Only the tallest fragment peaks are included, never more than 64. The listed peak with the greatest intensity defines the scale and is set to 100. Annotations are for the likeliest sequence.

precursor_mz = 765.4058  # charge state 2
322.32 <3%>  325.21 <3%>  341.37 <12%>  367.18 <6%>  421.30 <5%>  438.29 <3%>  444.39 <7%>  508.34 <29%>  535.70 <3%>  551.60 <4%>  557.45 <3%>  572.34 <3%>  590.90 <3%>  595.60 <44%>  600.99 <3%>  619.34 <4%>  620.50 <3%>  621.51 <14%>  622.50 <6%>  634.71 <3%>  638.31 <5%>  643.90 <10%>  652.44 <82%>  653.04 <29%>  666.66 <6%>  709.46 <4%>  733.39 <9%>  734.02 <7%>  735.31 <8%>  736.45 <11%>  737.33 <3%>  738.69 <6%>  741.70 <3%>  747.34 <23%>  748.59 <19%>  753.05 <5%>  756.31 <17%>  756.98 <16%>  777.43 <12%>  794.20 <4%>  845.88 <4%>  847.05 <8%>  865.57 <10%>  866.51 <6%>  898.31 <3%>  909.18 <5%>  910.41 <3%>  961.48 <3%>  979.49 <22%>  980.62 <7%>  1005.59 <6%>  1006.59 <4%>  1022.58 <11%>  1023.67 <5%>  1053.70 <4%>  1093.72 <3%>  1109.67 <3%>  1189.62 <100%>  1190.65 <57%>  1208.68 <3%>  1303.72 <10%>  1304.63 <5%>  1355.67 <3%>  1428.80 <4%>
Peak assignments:
  322.32 y2 +M(+15.99)R
  508.34 y4 +SV
  621.51 y5 +L
  736.45 y6 +D
  865.57 y7 +E
  979.49 y8 +N
  1189.62 y10 +PI
  595.60 y10²⁺
  1303.72 y11 +N
  652.44 y11²⁺
  341.37 b3 +ILN
  438.29 b4 +P
  1022.58 b9
  1109.67 b10 +S
  1208.68 b11 +V
  1355.67 b12 +M(+15.99)
  961.48 y8-H2O
  777.43 b7-NH3
  1005.59 b9-NH3
  756.31 p-H2O²⁺
  622.50 y5 iso1
  737.33 y6 iso1
  866.51 y7 iso1
  980.62 y8 iso1
  1006.59 b9-NH3 iso1
  1023.67 b9 iso1
  1190.65 y10 iso1
  1304.63 y11 iso1
Top hit: ILNPINEDLSVM(+15.99)R
Match confidence: 0.99
Other contenders: none close
Mods: oxidation on M12
Formula: C65H112N18O22S
Mass error: +3.3 ppm
Explained intensity: 67%
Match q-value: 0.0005
Source protein: Phenylalanine--tRNA ligase beta subunit (pheT, A0A1M5ZK44)
Position in protein: 555-567
Neutral mass: 1528.797 Da
Order not shown by the fragments: none

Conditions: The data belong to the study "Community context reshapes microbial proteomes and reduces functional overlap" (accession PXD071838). The sample was digested using trypsin. MS/MS fragmentation: CID. Fragment masses are of low resolution, good to about 0.5 m/z.